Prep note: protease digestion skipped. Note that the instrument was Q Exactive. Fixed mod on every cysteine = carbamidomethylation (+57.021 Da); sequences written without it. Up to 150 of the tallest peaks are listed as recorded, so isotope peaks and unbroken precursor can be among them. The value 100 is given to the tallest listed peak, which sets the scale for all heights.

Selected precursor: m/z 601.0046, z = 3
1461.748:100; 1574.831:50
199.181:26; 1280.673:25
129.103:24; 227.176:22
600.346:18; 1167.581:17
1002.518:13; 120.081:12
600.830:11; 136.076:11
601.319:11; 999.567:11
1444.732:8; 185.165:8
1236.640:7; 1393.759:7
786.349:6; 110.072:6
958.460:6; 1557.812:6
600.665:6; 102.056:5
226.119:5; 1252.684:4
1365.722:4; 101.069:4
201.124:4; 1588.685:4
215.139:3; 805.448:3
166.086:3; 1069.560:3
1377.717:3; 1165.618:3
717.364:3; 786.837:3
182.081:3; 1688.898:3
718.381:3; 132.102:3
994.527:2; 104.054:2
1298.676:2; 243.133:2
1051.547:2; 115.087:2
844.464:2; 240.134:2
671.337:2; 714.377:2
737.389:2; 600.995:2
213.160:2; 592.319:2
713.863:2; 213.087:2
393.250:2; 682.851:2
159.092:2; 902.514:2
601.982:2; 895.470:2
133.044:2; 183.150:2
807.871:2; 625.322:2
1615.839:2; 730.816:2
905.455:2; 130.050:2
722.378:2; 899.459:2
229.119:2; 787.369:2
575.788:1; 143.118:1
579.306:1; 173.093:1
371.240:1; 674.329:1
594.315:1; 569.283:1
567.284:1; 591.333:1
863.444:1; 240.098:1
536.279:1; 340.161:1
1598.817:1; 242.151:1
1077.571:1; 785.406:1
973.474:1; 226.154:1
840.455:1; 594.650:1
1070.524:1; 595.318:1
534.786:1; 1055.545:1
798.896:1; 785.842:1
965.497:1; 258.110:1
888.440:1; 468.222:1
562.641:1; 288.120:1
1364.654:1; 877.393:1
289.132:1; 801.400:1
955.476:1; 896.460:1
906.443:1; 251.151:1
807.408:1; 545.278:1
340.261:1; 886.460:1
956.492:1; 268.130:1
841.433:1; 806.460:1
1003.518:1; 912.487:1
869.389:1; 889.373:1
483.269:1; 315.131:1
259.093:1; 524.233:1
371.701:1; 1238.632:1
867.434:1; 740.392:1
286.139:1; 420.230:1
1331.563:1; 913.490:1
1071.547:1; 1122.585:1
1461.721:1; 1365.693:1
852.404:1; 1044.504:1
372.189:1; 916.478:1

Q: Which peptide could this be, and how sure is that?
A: IIIPQNQVNRKSDIY, probability 99%

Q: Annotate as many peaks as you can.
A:
182.081: y1
625.322: y5
895.470: y7
994.527: y8
1122.585: y9
1236.640: y10
682.851: y11++
1461.748: y12
1574.831: y13
844.464: y14++
227.176: b2
340.261: b3
1444.732: y12-NH3
722.378: y12-H2O++
1557.812: y13-NH3
199.181: a2
201.124: DI-CO internal
226.119: PQ internal
229.119: DI internal
340.161: PQN internal
468.222: PQNQ internal
136.076: immonium Y

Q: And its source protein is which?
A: Rab GDP dissociation inhibitor alpha (Gdi1, P50396), residues 319 to 333; number of other genes with the same peptide: 1.

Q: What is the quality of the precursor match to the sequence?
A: Against the calculated m/z of 601.0037, the error is +1.4 ppm.